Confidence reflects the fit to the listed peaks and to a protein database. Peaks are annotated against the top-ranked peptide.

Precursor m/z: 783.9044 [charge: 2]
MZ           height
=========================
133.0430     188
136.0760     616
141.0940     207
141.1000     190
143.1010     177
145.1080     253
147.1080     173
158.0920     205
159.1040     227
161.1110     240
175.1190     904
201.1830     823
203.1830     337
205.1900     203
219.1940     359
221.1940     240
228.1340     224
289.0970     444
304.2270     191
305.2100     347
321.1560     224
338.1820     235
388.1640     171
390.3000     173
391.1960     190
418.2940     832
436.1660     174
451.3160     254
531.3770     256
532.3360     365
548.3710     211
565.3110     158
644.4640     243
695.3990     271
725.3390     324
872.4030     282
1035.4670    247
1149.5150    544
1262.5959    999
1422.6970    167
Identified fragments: 175.1190 is y1, 338.1820 is y2, 565.3110 is y4, 725.3390 is y5, 872.4030 is y6, 1035.4670 is y7, 1149.5150 is y8, 418.2940 is b1, 532.3360 is b2, 695.3990 is b3, 158.0920 is y1-NH3, 321.1560 is y2-NH3, 390.3000 is a1, 228.1340 is int(QV), 289.0970 is int(C(cam)Q), 388.1640 is int(C(cam)QV), 391.1960 is int(QVY), 436.1660 is int(FC(cam)Q), 133.0430 is Imm-C(cam), 136.0760 is Imm-Y, 305.2100 is whole tag
Match: (itraq8)-LNYFC(cam)QVYR 99%
Theoretical neutral mass: 1565.7967 Da | Precursor mass error: -1.6 ppm | Matched intensity: 55% | Bond coverage: 7 of 8 | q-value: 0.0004 | Protein's organism: Phaeodactylum tricornutum | Residues the ladder does not order: Q6-V7

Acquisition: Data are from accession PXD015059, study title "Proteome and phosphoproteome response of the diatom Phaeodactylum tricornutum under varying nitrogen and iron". Species of origin: Phaeodactylum tricornutum. Sample conditions: material: cells. The proteins were cleaved with trypsin. Instrument of acquisition: LTQ Orbitrap Velos.